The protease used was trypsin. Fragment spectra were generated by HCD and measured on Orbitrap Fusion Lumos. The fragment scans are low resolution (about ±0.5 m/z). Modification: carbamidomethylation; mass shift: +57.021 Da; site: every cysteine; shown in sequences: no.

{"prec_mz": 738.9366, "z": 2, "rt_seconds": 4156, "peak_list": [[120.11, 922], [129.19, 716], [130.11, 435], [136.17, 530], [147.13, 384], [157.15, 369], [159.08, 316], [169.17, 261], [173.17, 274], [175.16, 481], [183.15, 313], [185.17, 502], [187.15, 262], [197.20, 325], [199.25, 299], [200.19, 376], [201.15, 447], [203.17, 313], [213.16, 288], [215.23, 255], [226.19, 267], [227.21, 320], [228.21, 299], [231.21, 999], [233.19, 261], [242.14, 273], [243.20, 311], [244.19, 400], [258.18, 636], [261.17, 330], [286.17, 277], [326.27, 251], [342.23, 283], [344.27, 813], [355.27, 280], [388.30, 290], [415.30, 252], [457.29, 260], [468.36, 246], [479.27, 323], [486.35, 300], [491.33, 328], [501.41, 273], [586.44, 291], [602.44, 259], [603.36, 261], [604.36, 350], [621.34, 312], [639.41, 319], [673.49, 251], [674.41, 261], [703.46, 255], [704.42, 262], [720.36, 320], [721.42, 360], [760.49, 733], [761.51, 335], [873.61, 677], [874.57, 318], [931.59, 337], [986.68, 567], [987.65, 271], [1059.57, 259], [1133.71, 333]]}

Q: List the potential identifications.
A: TELFLISATLLQK 99%

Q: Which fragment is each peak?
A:
- b2, 231.21
- F immonium, 120.11
- b3, 344.27
- y7, 760.49
- y1-H2O, 129.19
- y8, 873.61
- y9, 986.68
- y1, 147.13
- b5, 604.36
- y7 M+1, 761.51
- y10, 1133.71
- b4, 491.33
- y8 M+1, 874.57
- a2, 203.17
- b5-H2O, 586.44
- y3, 388.30
- b2-H2O, 213.16
- y4, 501.41
- y9 M+1, 987.65
- y5, 602.44
- b3-H2O, 326.27
- y6, 673.49

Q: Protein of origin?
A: Cytochrome P450 (A0A913Y309), residues 451 to 463 (other genes whose proteins hold it: 1).

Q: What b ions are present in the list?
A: b2, b3, b4 and b5.

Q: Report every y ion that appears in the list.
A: y1, y3, y4, y5, y6, y7, y8, y9 and y10.

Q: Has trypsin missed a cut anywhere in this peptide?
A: None.